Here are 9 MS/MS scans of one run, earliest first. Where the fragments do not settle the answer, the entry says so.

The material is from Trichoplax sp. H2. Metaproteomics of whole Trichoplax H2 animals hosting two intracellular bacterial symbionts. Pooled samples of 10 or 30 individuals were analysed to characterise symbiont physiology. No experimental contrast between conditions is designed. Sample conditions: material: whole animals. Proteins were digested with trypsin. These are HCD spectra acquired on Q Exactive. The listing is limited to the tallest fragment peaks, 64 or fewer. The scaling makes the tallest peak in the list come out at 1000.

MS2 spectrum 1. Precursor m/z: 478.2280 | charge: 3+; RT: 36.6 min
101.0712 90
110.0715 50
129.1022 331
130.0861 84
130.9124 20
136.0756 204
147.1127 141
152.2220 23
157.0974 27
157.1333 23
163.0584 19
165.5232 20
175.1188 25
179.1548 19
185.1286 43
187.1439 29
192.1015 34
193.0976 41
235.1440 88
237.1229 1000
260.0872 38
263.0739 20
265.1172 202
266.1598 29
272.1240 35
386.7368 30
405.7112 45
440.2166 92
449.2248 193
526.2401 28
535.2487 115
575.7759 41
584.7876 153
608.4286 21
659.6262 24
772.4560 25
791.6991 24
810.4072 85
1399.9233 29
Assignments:
y1 +K	147.1127
y7	810.4072
y7²⁺	405.7112
y8²⁺ +S	449.2248
y10²⁺ +GD	535.2487
y11²⁺ +V	584.7876
b2 +TY	265.1172
y1-H2O	129.1022
y1-NH3	130.0861
y2-H2O	266.1598
y8-H2O²⁺	440.2166
y10-H2O²⁺	526.2401
y11-H2O²⁺	575.7759
a2	237.1229
internal VG	157.0974
internal GDS	260.0872
internal VGD	272.1240
imm H	110.0715
imm Y	136.0756
ID: TYVGDSPDDKAHK 0.90
Formula: C61H93N17O23

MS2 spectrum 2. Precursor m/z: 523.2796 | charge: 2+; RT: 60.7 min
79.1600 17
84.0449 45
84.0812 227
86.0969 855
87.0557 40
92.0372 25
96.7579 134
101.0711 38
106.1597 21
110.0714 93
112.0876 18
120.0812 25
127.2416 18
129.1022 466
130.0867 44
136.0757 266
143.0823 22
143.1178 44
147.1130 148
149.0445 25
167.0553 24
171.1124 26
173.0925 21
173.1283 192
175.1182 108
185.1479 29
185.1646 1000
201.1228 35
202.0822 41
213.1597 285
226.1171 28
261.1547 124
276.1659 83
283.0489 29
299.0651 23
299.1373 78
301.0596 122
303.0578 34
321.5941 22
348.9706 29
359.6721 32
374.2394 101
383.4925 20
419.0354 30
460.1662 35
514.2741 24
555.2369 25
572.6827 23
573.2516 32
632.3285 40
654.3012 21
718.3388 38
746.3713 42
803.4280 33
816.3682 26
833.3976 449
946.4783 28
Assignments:
y1 +K	147.1130
y2 +N	261.1547
y3 +L	374.2394
y5 +EE	632.3285
y6 +N	746.3713
y7 +S	833.3976
y8 +L	946.4783
b2 +VL	213.1597
y1-H2O	129.1022
y1-NH3	130.0867
y7-NH3	816.3682
b6-H2O	654.3012
a2	185.1646
precursor-H2O²⁺	514.2741
internal LS-CO	173.1283
internal LS	201.1228
internal SN	202.0822
internal SNEE	460.1662
imm E-H2O	84.0449
imm K-NH3	84.0812
imm L/I	86.0969
imm N	87.0557
ID: VLSNEELNK 0.99
Formula: C44H76N12O17

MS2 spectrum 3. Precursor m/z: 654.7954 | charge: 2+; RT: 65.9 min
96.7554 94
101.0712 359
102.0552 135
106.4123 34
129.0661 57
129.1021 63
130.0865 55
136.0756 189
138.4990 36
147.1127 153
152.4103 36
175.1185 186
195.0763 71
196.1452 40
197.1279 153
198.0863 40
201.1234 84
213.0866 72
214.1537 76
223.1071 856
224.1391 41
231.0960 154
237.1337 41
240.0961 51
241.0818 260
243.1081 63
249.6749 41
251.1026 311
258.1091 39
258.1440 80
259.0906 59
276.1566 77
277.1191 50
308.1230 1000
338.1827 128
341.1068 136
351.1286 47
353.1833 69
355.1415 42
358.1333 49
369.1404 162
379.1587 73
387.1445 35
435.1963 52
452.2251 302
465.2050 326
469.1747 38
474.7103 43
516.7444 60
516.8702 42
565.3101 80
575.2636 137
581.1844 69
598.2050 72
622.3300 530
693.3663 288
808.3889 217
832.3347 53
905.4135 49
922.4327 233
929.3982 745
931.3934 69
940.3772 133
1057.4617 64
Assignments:
y1 +R	175.1185
y2 +Y	338.1827
y3 +N	452.2251
y4 +I	565.3101
y5 +G	622.3300
y6 +A	693.3663
y7 +D	808.3889
y8 +N	922.4327
b2 +EE	259.0906
b3 +Q	387.1445
y3-NH3	435.1963
y8-NH3	905.4135
y9-H2O²⁺	516.7444
b2-H2O	241.0818
b3-H2O	369.1404
b5-H2O	598.2050
a1	102.0552
a2	231.0960
internal QND	358.1333
imm Q	101.0712
imm Y	136.0756
ID: EEQNDAGINYR 0.99
Formula: C53H81N17O22

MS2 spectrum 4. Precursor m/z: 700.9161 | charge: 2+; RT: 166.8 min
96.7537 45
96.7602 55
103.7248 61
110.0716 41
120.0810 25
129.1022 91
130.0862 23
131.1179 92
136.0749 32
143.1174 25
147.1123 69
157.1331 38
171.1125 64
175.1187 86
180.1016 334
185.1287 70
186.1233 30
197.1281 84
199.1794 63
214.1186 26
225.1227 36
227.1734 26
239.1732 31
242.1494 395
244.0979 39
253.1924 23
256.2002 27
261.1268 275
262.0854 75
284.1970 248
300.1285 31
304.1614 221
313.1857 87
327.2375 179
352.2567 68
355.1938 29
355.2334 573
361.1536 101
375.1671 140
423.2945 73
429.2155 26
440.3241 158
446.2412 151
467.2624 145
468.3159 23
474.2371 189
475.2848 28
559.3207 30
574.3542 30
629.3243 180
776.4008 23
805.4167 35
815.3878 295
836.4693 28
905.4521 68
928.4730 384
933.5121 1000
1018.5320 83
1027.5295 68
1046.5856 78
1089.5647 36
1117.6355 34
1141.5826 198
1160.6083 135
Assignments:
y1 +K	147.1123
y7	836.4693
y8 +P	933.5121
y8²⁺	467.2624
y9 +I	1046.5856
y10 +A	1117.6355
y10²⁺	559.3207
b2 +LG	171.1125
b3 +I	284.1970
b4 +A	355.2334
b5 +I	468.3159
y1-H2O	129.1022
y1-NH3	130.0862
a2	143.1174
a3	256.2002
a4	327.2375
a5	440.3241
imm Y	136.0749
ID: LGIAIPYTTRPAK 0.99
Formula: C65H109N17O17
Likely also present: LQAALESDVNTLK (2+, m/z 701.38): b2 242.1494, b3 313.1857, y4 475.2848, y5 574.3542, y8 905.4521, y11 1160.6083

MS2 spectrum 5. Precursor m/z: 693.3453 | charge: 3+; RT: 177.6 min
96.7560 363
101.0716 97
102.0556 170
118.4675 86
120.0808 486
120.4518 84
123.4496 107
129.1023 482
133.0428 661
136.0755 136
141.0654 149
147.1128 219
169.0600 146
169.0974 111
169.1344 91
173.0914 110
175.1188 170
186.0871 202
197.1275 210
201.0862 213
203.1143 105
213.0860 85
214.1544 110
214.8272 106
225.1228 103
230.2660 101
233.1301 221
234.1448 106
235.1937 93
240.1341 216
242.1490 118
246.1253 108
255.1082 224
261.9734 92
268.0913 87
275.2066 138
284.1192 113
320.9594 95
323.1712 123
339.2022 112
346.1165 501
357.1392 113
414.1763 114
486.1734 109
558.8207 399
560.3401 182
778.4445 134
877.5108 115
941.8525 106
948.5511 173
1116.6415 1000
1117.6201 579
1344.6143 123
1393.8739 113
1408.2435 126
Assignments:
y1 +K	147.1128
y2 +K	275.2066
y5 +GEV	560.3401
y7 +FA	778.4445
y8 +V	877.5108
y9 +A	948.5511
y11 +PA	1116.6415
y11²⁺	558.8207
b2 +AN	186.0871
b3 +C[Carbamidomethyl]	346.1165
y1-H2O	129.1023
b2-NH3	169.0600
internal PAA	240.1341
internal AAV	242.1490
internal PAAV	339.2022
imm E	102.0556
imm F	120.0808
imm C(cam)	133.0428
ID: ANC[Carbamidomethyl]IDSTAEPAAVFAGEVKK 0.90
Formula: C89H144N24O31S

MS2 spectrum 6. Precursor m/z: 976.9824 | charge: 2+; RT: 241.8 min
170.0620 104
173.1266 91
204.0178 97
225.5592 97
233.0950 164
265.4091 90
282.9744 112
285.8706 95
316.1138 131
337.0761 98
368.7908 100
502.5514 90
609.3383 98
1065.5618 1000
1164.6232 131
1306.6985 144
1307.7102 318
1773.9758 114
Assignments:
y11	1065.5618
y12 +V	1164.6232
y14 +AA	1306.6985
b2 +TM	233.0950
y13-H2O²⁺	609.3383
internal AED	316.1138
ID: TMAEDVAAVPFSSGTTGLAK 0.60

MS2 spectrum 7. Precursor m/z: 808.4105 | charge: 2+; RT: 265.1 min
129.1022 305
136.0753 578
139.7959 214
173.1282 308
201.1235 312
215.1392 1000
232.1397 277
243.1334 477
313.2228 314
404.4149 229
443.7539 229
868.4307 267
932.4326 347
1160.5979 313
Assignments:
y7	932.4326
b2 +EI	243.1334
y7-CH4SO	868.4307
a2	215.1392
ID: EIIQTVFTTM[Oxidation]FNR 0.60

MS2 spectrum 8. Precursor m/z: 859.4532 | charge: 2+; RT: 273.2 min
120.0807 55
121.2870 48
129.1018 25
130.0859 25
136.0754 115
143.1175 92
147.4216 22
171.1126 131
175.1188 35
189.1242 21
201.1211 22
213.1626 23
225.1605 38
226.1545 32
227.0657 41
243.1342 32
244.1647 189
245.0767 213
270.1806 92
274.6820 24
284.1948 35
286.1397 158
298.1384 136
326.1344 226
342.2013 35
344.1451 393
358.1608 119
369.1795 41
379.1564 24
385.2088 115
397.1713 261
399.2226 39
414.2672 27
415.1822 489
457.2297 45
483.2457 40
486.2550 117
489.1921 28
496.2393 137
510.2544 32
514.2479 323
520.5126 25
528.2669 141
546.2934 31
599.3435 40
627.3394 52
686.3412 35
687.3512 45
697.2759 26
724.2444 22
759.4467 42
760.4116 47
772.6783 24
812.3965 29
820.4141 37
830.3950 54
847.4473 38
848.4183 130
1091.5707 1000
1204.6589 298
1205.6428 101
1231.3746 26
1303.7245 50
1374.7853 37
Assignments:
y2 +PK	244.1647
y4 +GL	414.2672
y8	760.4116
y9 +S	847.4473
y11 +PF	1091.5707
y11²⁺	546.2934
y12 +L	1204.6589
y13 +V	1303.7245
y14 +A	1374.7853
b2 +ED	245.0767
b3 +V	344.1451
b4 +A	415.1822
b5 +V	514.2479
b6 +L	627.3394
y1-H2O	129.1018
y1-NH3	130.0859
y2-H2O	226.1545
y6-NH3	599.3435
b2-H2O	227.0657
b3-H2O	326.1344
b4-H2O	397.1713
b5-H2O	496.2393
a5	486.2550
internal VA-CO	143.1175
internal VA	171.1126
internal VAV	270.1806
internal AVL	284.1948
internal DVA	286.1397
internal DVAV	385.2088
imm F	120.0807
ID: EDVAVLPFSSGTTGLPK 0.99
Formula: C77H124N18O26

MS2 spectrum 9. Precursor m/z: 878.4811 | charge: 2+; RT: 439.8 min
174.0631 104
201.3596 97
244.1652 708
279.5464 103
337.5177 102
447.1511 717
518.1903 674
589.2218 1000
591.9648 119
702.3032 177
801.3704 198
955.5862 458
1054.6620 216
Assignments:
y2 +PK	244.1652
y9	955.5862
y10 +V	1054.6620
b4	447.1511
b5 +A	518.1903
b6 +A	589.2218
b7 +L	702.3032
b8 +V	801.3704
ID: [Gln->pyro-Glu]-QYGDAALVSLVLDALPK 0.90
Formula: C81H130N18O25